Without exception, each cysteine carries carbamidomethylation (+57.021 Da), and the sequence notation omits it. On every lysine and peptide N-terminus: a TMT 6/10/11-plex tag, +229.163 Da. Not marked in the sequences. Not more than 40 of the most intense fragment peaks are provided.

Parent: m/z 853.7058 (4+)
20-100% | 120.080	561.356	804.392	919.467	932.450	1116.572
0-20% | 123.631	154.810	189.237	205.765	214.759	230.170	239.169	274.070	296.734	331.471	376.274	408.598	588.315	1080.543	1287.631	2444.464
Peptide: GTAETDQLAPIVPLNPGDLTFLGGEDGQK
Conf.: 0.90
Formula: C145[13C]8H245N35[15N]2O50
Theoretical neutral mass: 3410.7975 Da
Precursor mass error: -1.0 ppm
Explained intensity: 63%
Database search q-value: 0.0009
Protein: Mediator of RNA polymerase II transcription subunit 12 (MED12, Q93074)
Peak labels:
Imm-F 120.08
tag ion 230.17
y1 376.27
y3 561.36
b4 588.32
b6 804.39
y7 919.47
b7 932.45
b9 1116.57

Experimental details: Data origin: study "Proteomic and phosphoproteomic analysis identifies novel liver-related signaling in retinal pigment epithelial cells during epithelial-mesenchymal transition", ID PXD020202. The sample derives from Homo sapiens. Sample details: strain: hiPSC-derived retinal pigment epithelium (from IMR-90 fibroblast iPSCs); material: cells. Proteolysis: trypsin. Instrument for these spectra: Q Exactive. Fragment m/z values are singly charged equivalents where a charge could be assigned, and as recorded otherwise.